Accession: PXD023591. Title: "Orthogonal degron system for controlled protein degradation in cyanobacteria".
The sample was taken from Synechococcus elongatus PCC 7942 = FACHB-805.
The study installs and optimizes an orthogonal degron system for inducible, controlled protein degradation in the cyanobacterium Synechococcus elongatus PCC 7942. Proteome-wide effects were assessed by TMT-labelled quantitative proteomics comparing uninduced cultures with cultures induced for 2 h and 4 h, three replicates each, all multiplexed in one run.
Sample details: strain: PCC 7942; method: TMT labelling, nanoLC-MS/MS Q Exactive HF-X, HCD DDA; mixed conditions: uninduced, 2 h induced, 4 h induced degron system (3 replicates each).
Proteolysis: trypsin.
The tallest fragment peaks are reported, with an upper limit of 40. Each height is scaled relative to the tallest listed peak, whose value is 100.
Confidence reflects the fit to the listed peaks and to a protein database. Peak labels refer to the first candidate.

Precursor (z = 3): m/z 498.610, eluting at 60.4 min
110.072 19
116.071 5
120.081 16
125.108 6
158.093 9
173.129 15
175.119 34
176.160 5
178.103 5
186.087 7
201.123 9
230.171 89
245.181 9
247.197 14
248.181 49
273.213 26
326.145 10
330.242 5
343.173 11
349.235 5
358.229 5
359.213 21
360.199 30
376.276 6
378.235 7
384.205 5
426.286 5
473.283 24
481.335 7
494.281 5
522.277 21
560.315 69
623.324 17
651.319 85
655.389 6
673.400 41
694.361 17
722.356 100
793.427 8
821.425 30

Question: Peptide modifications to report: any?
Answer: Yes. What should be reported: a TMT 6/10/11-plex tag on the N-terminus.

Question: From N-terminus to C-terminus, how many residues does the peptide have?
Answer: 11 residues in total.

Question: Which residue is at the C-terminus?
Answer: Arginine (R).

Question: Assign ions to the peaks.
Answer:
722.36 → b4
230.17 → whole tag
651.32 → b3
560.32 → y5
673.40 → y6
175.12 → y1
360.20 → y3
821.43 → b5
473.28 → y4
522.28 → b2
359.21 → b1
623.32 → a3
694.36 → a4
173.13 → internal-LS-CO
343.17 → y3-NH3
201.12 → internal-LS
158.09 → y1-NH3
793.43 → a5
186.09 → internal-GQ
655.39 → y6-H2O
494.28 → a2

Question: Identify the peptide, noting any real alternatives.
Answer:
#1 [TMT6plex]-EYEAVLSLGQR: secure

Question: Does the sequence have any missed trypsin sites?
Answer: No site was missed.

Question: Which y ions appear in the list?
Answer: y1, y3, y4, y5 and y6.

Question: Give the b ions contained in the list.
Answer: b1, b2, b3, b4 and b5.